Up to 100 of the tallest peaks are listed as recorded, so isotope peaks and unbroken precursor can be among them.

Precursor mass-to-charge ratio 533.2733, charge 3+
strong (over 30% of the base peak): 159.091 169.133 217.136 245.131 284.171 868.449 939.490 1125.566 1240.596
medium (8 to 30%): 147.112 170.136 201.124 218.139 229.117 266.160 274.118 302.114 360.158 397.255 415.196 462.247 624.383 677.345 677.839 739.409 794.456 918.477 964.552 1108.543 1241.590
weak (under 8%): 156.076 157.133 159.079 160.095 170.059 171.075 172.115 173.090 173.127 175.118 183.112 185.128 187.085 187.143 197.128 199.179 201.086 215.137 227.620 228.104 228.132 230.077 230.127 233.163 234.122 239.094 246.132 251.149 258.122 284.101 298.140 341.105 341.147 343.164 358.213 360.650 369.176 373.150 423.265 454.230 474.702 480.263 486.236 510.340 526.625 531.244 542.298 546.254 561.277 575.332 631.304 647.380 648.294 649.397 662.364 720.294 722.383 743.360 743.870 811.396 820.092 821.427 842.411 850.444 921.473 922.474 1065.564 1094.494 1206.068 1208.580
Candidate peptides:
  LMLDWAEDNLIHK	very high
Modifications: none
Mass error: +0.7 ppm
Intensity explained: 69%
Backbone bonds with an ion: 11 of 12
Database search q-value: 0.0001
Species: Homo sapiens
Order not fixed by the main ion series: L1-M2
Assignments:
* 147.112 = y1+
* 159.091 = W immonium
* 160.095 = W immonium isotope
* 173.090 = internal-AE-CO
* 201.086 = internal-AE
* 201.124 = internal-LD-CO
* 217.136 = a2+
* 218.139 = a2+ isotope
* 228.132 = internal-NL
* 229.117 = internal-LD
* 230.077 = internal-DN
* 230.127 = internal-WA-CO
* 245.131 = b2+
* 246.132 = b2+ isotope
* 251.149 = internal-IH
* 258.122 = internal-WA
* 266.160 = y2-H2O+
* 274.118 = internal-DW-CO
* 284.171 = y2+
* 302.114 = internal-DW
* 343.164 = internal-DNL
* 358.213 = b3+
* 360.158 = internal-MLD
* 373.150 = internal-DWA
* 397.255 = y3+
* 415.196 = internal-LDW
* 486.236 = internal-LDWA
* 510.340 = y4+
* 624.383 = y5+
* 677.345 = y11++
* 722.383 = y6-NH3+
* 739.409 = y6+
* 850.444 = y7-H2O+
* 868.449 = y7+
* 921.473 = y8-H2O+
* 939.490 = y8+
* 1108.543 = y9-NH3+
* 1125.566 = y9+
* 1240.596 = y10+
* 1241.590 = y10+ isotope

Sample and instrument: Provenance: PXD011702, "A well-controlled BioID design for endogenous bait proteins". Taxonomy: Homo sapiens. Recorded for this sample: strain: HCT116; material: cells; treatment: doxorubicin and biotin; dose: doxorubicin 1 µM; biotin 50 µM; time: 24 h; medium: McCoy's 5A with dialyzed FBS; extract: streptavidin enrichment of biotinylated proteins. Digestion of the proteins employed trypsin. These spectra were measured on Q Exactive. Peaks come from MaxQuant's processed lists, in which most multiply charged fragments are given as 1+.